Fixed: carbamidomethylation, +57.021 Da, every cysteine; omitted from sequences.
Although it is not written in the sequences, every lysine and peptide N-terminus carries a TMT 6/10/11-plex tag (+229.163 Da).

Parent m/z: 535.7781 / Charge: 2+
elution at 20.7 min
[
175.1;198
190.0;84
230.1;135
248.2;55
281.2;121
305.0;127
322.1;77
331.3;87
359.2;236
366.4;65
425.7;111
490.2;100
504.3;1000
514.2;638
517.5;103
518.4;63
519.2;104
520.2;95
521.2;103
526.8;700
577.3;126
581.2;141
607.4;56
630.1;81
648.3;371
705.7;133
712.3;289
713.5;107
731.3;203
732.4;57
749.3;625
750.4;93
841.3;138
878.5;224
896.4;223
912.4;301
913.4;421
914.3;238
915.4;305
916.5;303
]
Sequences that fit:
* EMSATFR: 99%
Formula: C43[13C]4H76N11[15N]O14S
Mass error: -1.2 ppm
Backbone bonds with an ion: 6 of 6
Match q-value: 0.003
Observed mass: 1069.542 Da
Ions assigned: y1 175.1; y2 322.1; a1 331.3; b1 359.2; b2 490.2; p-H2O²⁺ 526.8; b3 577.3; y5 581.2; b4 648.3; y6 712.3; b5-H2O 731.3; b5-H2O 13C 732.4; b5 749.3; b5 13C 750.4; b6-H2O 878.5; b6 896.4

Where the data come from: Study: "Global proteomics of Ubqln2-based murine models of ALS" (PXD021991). The study's record names Homo sapiens and Mus musculus. Protein cleavage by trypsin. Precursor fragmentation: CID. Fragments were measured at unit resolution, so match them within 0.5 m/z.